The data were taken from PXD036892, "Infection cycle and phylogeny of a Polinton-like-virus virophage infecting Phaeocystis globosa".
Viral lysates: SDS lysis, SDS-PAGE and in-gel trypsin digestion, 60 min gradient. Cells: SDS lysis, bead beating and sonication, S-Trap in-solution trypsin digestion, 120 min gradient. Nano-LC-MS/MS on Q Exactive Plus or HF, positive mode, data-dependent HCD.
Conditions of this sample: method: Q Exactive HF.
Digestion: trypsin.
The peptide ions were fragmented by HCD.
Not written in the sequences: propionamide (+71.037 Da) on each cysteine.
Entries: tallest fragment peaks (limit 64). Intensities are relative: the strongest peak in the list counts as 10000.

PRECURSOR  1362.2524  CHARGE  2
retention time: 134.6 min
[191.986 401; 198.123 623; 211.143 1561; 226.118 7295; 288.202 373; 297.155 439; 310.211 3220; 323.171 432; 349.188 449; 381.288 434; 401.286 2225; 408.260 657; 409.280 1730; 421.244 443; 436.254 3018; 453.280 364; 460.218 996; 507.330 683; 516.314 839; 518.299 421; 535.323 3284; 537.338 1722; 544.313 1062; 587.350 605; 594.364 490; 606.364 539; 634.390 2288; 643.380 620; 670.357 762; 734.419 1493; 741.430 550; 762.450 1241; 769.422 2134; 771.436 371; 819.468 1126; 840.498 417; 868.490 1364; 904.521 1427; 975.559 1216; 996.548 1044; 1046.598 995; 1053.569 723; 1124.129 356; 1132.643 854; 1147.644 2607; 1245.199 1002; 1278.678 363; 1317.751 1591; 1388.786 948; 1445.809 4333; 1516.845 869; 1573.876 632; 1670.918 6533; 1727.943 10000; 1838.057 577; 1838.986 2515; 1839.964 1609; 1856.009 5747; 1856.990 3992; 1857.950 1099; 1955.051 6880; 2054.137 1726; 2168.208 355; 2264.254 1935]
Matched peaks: y2 288.202, y3 401.286, y4 516.314, y5 587.350, y6 734.419, y8 904.521, y9 975.559, y10 1046.598, y11 1147.644, y13 1317.751, y14 1388.786, y15 1445.809, y16 1516.845, y17 1573.876, y18 1670.918, y19 1727.943, y20 1856.009, y21 1955.051, y22 2054.137, y24 2264.254, y24++ 1132.643, y26++ 1245.199, b4 460.218, b6 670.357, b7 769.422, b8 868.490, b9 996.548, b10 1053.569, b13 1278.678, y20-NH3 1838.986, y24-NH3++ 1124.129, a7 741.430, a8 840.498, internal-PQ-CO 198.123, internal-PL 211.143, internal-PQ 226.118, internal-APQ 297.155, internal-PLV 310.211, internal-PQP 323.171, internal-PLVV 409.280, internal-PQPL 436.254, internal-PQPLV 535.323, internal-PLVVQ 537.338, internal-PLVVQG 594.364, internal-PQPLVV 634.390
ID: YAPQPLVVQGPGAGAAVTAAGIFADLIR
Conf.: confident
PTMs: none
Elemental formula: C125H199N33O35
Mass error: +3.5 ppm
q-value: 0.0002
Residues whose order the peaks leave open: Y1-A2, P3-Q4, P5-L6, A16-V17, G21-I22, I27-R28